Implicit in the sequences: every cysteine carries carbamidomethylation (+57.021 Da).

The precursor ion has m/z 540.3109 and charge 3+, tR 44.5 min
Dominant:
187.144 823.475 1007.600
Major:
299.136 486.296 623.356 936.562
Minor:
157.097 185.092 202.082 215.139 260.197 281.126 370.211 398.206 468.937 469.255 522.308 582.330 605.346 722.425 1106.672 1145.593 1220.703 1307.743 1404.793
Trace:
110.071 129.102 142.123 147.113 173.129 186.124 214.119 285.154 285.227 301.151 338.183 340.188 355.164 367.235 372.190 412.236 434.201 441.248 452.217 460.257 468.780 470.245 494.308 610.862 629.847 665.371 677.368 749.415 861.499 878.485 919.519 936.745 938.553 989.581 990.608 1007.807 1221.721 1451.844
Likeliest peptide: TIPSNVAITVHPELK
Estimated confidence: very strong, 99%
Other candidates: n/a
Mass error: +1.1 ppm | Explained intensity: 85% | Peptide ends: one end was not made by the enzyme | Residues the ladder does not order: T1-I2, P12-E13
Peak annotations:
mz,ion
110.071,imm. H
129.102,y(1)-18
147.113,y(1)
157.097,int PS-28
185.092,int PS
186.124,int NV-28
187.144,a(2)
202.082,int SN
214.119,int NV
215.139,b(2)
260.197,y(2)
281.126,int PSN-18
299.136,int PSN
301.151,int SNV
338.183,int TVH
340.188,int PEL
372.190,int SNVA
398.206,int PSNV
412.236,y(7)^2
460.257,y(8)-17^2
468.780,y(8)^2
468.937,y(13)^3
486.296,y(4)
582.330,int PSNVAI
605.346,y(5)-18
610.862,y(11)^2
623.356,y(5)
665.371,b(7)-18
722.425,y(6)
823.475,y(7)
919.519,y(8)-17
936.562,y(8)
989.581,y(9)-18
1007.600,y(9)
1106.672,y(10)
1220.703,y(11)
1307.743,y(12)
1404.793,y(13)

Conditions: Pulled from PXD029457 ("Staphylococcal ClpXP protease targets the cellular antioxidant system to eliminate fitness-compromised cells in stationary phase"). This sample is of Staphylococcus aureus origin. Digestion was done with trypsin. Tandem mass spectra were obtained on Orbitrap Fusion Lumos.